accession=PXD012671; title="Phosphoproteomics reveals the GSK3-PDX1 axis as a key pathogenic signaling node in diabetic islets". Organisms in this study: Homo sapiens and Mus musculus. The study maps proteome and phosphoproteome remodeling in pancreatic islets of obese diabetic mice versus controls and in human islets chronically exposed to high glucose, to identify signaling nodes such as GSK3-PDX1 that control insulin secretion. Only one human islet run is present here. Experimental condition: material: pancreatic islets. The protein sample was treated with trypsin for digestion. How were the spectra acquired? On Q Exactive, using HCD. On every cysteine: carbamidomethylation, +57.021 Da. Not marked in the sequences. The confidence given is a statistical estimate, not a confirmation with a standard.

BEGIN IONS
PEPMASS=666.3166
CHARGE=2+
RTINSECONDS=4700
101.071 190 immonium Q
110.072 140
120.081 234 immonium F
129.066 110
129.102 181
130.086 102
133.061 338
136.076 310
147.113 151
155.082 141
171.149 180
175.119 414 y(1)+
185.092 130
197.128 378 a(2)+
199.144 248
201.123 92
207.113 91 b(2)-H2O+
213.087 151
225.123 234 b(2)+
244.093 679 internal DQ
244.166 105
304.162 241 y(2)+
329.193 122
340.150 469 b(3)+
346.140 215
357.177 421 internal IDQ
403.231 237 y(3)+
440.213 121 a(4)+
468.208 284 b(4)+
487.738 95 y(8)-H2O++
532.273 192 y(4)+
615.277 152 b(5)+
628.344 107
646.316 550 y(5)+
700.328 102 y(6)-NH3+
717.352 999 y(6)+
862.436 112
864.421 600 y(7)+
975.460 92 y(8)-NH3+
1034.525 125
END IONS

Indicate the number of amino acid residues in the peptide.
Peptide length = 11 residues.

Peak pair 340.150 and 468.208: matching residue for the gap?
For a gap of 128.058, the match is glutamine (Q), with residue mass 128.059.

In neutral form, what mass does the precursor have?
With 1.00728 as the proton mass, (m/z − 1.00728) × 2 = 1330.619 Da.

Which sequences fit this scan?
{"(pyro)-QIDQFANEVER": "almost certain, 99%"}

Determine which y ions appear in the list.
y1, y2, y3, y4, y5, y6 and y7.

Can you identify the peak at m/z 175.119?
m/z 175.119 is y(1)+: the last residue (R), charge 1+.

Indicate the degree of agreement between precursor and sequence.
The calculated value is m/z 666.3149, and the resulting error is +2.5 ppm.

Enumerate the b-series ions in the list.
b2, b3, b4 and b5.